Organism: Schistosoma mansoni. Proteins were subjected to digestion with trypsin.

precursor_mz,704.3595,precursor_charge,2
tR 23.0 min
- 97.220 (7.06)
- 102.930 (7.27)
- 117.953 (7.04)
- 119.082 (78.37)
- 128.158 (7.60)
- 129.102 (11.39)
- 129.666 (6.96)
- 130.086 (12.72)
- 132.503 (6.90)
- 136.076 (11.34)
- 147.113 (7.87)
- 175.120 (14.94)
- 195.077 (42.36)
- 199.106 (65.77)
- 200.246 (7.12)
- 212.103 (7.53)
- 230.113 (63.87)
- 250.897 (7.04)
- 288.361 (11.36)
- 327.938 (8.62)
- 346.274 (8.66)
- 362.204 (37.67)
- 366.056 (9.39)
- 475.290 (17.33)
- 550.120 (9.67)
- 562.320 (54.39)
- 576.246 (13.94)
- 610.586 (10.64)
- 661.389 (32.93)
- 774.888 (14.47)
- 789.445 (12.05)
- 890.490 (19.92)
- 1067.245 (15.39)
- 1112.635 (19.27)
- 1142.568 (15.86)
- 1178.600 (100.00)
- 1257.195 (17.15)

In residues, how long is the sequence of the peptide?
It contains 13 residues.

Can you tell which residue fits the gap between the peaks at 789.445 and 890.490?
Gap: 101.045 | Match: threonine (T) | Residue mass: 101.048

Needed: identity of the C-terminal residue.
The residue is lysine (K).

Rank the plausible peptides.
TQSSNTQVSLSQK [99%]

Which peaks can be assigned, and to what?
147.11 [y1] | 362.20 [y3] | 475.29 [y4] | 562.32 [y5] | 661.39 [y6] | 789.45 [y7] | 890.49 [y8] | 1178.60 [y11] | 230.11 [b2] | 129.10 [y1-H2O] | 130.09 [y1-NH3] | 212.10 [b2-H2O]

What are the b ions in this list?
b2.

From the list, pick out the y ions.
y1, y3, y4, y5, y6, y7, y8 and y11.

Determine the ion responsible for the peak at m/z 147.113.
m/z 147.113, ion y1, the last residue (K), charge 1+.